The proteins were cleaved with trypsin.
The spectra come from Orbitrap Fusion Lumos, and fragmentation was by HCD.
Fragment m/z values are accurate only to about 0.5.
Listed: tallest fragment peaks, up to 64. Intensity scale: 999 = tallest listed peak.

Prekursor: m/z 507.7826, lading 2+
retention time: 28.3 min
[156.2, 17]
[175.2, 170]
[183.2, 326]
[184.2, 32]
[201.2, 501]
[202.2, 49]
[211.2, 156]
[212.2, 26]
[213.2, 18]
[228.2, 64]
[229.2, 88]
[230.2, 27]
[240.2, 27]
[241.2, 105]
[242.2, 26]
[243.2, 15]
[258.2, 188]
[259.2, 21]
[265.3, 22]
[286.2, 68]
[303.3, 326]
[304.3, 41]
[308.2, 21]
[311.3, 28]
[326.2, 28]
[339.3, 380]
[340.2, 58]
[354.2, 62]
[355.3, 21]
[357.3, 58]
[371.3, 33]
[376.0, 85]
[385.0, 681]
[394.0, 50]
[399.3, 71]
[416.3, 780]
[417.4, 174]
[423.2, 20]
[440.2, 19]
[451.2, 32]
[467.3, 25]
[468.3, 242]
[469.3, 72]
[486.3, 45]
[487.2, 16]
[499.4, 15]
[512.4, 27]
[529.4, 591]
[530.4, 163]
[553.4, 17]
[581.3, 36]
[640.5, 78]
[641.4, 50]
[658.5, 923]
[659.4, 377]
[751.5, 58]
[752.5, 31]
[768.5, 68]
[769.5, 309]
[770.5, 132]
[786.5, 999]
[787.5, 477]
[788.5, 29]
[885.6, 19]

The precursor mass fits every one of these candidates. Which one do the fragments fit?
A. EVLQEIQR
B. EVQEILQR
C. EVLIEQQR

B. How many b and y ions match? 7 for A, 12 for B and 6 for C.

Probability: 0.99
Ions assigned:
y1 175.2
a2 201.2
b2-18 211.2
b2 229.2
y4^2 265.3
y2-17 286.2
y2 303.3
b3-18 339.3
b3 357.3
y3-17 399.3
y3 416.3
y3 M+1 417.4
b4-18 468.3
b4 486.3
b4 M+1 487.2
y4-17 512.4
y4 529.4
y4 M+1 530.4
b5-18 581.3
y5-18 640.5
y5 658.5
y5 M+1 659.4
y6-18 768.5
y6-17 769.5
y6-17 M+1 770.5
y6 786.5
y6 M+1 787.5